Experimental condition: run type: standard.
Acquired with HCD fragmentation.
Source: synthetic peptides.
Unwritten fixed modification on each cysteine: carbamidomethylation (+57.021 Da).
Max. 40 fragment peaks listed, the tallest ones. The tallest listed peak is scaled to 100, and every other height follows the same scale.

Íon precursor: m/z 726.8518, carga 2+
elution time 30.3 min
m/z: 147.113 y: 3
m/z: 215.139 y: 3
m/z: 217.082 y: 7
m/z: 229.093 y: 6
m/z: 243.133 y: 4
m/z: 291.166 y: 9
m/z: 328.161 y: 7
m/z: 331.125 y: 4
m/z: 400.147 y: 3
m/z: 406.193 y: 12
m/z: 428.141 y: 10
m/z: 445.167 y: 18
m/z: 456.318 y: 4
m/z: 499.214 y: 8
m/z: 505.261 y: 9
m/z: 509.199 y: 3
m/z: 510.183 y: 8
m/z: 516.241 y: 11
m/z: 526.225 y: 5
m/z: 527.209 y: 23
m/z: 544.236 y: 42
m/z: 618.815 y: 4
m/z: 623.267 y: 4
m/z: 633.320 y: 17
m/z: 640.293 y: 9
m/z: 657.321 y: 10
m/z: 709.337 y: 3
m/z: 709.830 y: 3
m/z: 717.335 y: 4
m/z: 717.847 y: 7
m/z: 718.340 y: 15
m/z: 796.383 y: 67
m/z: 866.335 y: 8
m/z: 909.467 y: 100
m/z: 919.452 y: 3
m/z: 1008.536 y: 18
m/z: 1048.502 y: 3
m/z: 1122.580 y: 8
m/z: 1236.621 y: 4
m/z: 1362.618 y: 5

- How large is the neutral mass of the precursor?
  Evaluating 2 × (m/z − 1.00728) gives 1451.689 Da.

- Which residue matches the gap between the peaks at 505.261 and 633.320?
  Difference 128.059, in line with glutamine (Q) (residue mass 128.059).

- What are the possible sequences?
  - TDNNVIYQVDGSK 99%

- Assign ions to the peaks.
  147.11 [y1], 217.08 [b2], 229.09 [internal-NN], 291.17 [y3], 328.16 [internal-NNV], 331.13 [b3], 406.19 [y4], 428.14 [b4-NH3], 445.17 [b4], 505.26 [y5], 516.24 [a5], 526.23 [b5-H2O], 527.21 [b5-NH3], 544.24 [b5], 618.82 [y11^2], 633.32 [y6], 640.29 [b6-NH3], 657.32 [b6], 717.85 [p-H2O^2], 718.34 [p-NH3^2], 796.38 [y7], 909.47 [y8], 1008.54 [y9], 1122.58 [y10], 1236.62 [y11]

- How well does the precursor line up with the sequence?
  Expected m/z 726.8519; deviation -0.1 ppm.

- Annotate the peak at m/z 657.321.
  m/z: 657.321 | Ion: b6 | Description: the first 6 residues (TDNNVI), charge 1+